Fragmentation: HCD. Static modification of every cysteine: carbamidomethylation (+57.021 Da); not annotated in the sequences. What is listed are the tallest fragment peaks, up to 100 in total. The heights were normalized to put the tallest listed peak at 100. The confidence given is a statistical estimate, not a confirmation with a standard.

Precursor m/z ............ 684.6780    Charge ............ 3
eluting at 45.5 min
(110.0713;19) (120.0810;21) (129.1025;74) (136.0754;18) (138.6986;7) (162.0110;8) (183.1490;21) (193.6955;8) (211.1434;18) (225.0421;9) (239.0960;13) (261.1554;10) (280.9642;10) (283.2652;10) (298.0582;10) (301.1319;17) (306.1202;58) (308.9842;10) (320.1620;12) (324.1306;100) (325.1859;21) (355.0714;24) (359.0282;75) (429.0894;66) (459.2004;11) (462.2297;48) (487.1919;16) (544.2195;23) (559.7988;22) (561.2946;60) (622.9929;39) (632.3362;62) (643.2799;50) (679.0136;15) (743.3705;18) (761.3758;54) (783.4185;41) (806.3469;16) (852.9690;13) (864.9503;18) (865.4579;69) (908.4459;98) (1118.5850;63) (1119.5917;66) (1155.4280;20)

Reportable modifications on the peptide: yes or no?
Nope.

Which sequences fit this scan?
  ADHYGVYKPLFEAVGGSGGK (near certain)

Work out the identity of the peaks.
y3 at 261.16 | y6 at 462.23 | y7 at 561.29 | y8 at 632.34 | y9 at 761.38 | y10 at 908.45 | y12 at 1118.59 | y12²⁺ at 559.80 | y16²⁺ at 783.42 | y17²⁺ at 864.95 | b3 at 324.13 | b4 at 487.19 | b5 at 544.22 | b6 at 643.28 | b7 at 806.35 | y1-H2O at 129.10 | y9-H2O at 743.37 | b3-H2O at 306.12 | a4 at 459.20 | int. PL-CO at 183.15 | int. PL at 211.14 | int. HY at 301.13 | int. YGV at 320.16 | H immonium at 110.07 | F immonium at 120.08 | Y immonium at 136.08 | y12 M+1 at 1119.59